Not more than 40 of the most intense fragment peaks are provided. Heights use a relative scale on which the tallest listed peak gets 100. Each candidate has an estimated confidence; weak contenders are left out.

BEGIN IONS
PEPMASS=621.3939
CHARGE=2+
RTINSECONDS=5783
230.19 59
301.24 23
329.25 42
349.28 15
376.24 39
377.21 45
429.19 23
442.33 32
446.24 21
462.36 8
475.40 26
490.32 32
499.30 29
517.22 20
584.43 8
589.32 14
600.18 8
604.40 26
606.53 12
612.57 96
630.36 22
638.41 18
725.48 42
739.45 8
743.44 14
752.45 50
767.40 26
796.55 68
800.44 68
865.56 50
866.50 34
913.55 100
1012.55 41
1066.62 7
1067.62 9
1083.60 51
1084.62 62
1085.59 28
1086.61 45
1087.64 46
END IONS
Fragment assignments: y3+ +SSR = 349.28 | y4+ +P = 446.24 | y5+ +A = 517.22 | y6+ +I = 630.36 | y7+ +I = 743.44 | y8+ +G = 800.44 | y9+ +L = 913.55 | b1+ +(+229.16)-V = 329.25 | b2+ +L = 442.33 | b3+ +G = 499.30 | b5+ +II = 725.48 | b6+ +A = 796.55 | b9+ +PSS = 1067.62 | y4-NH3+ = 429.19 | a1+ = 301.24 | a4+ = 584.43 | prec-H2O++ = 612.57
Proposed sequence: (+229.16)-VLGIIAPSSR (very strong)
Modified residues: a TMT 6/10/11-plex tag on the N-terminus | Chemical formula: C53[13C]4H101N14[15N]O15 | Precursor mass error: +2.1 ppm | Matched intensity: 46% | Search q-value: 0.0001 | Neutral mass: 1240.773 Da | Residues whose order the peaks leave open: none

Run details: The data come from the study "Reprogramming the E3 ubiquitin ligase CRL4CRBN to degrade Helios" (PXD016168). Source species: Homo sapiens. Experimental condition: run type: fraction series; strain: Jurkat; material: cells; health: T-cell acute lymphoblastic leukemia cell line; time: 4 hours; tmt channels: vehicle (DMSO) x3, ALV1 1 µM, ALV2 1 µM; fraction: 6. The digest was prepared with trypsin. Mass spectrometer Orbitrap Fusion Lumos, fragmentation CID. The fragment scans are low resolution (about ±0.5 m/z).